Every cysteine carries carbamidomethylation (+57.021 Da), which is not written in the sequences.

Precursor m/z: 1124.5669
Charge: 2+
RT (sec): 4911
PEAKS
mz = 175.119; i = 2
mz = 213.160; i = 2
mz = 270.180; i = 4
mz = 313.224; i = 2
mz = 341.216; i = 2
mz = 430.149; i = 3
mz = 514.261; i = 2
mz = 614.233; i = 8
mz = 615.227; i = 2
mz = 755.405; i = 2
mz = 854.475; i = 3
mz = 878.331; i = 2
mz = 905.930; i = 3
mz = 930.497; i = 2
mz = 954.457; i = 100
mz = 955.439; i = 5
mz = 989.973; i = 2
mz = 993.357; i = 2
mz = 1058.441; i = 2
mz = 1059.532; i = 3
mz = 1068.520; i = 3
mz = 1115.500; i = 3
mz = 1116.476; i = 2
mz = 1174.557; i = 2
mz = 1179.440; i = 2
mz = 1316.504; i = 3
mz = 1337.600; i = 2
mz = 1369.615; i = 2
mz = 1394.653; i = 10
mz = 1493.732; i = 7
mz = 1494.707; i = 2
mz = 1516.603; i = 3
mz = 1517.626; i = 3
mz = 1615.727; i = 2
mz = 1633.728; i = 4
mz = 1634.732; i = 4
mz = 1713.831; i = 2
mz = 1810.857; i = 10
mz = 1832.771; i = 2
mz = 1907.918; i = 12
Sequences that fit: {"LVGAPPGYVGYEEGGQLSEAVR": 0.90}
Modifications: none
Mass error: +0.9 ppm
Neutral mass: 2247.119 Da
Stretches of unproven order: L1-V2, G7-Y8, G10-Y11, E12-V21
Assignments:
mz,ion
175.119,y_1 +R
1174.557,y_11
1394.653,y_13 +GY
1493.732,y_14 +V
1713.831,y_16 +GY
1810.857,y_17 +P
905.930,y_17^2
1907.918,y_18 +P
954.457,y_18^2
989.973,y_19^2 +A
213.160,b_2 +LV
270.180,b_3 +G
341.216,b_4 +A
755.405,b_8
854.475,b_9 +V
313.224,a_4
514.261,internal PPGYV

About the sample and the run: Conditions of this sample: strain: C57BL/6J; material: feces; treatment: 20% casein protein diet. Digestion was done with trypsin. How were the spectra acquired? On Q Exactive HF, using HCD.